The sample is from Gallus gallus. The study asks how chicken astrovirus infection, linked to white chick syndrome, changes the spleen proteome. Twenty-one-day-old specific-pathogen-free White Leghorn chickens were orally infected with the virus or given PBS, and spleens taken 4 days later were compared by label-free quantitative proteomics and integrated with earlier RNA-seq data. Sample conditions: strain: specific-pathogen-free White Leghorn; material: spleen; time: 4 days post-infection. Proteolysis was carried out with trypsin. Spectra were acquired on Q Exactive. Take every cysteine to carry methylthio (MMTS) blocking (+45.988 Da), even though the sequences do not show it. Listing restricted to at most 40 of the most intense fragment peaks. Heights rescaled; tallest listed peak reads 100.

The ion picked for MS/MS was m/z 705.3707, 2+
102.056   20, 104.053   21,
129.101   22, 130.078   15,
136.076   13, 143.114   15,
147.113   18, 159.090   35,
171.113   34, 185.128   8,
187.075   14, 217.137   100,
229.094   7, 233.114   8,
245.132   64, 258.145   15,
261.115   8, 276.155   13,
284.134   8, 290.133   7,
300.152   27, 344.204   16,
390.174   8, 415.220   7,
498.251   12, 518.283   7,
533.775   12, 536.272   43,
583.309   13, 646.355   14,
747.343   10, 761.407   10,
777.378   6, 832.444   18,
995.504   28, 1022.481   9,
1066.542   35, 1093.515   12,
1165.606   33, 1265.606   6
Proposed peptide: MIVAYADKELEK (0.99)
Mods: none
Monoisotopic mass: 1408.7272 Da
Mass error: -0.3 ppm
Intensity explained: 61%
Backbone bonds with an ion: 8 of 11
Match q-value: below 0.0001
Protein: Prosaposin (PSAP, O13035)
Position in protein: 408-419
Precursor neutral mass: 1408.727 Da
Annotation:
m/z 147.113: y1
m/z 276.155: y2
m/z 518.283: y4
m/z 761.407: y6
m/z 832.444: y7
m/z 995.504: y8
m/z 498.251: y8²⁺
m/z 1066.542: y9
m/z 533.775: y9²⁺
m/z 1165.606: y10
m/z 583.309: y10²⁺
m/z 245.132: b2
m/z 344.204: b3
m/z 129.101: y1-H2O
m/z 258.145: y2-H2O
m/z 217.137: a2
m/z 102.056: Imm-E
m/z 104.053: Imm-M
m/z 136.076: Imm-Y
Further peaks fit a co-eluting peptide: LGEMWNNTAADDKQPYEK, charge 3, m/z 703.99; its peaks: b2 171.113, y4 536.272, y8 1022.481, y9 1093.515, y11 1265.606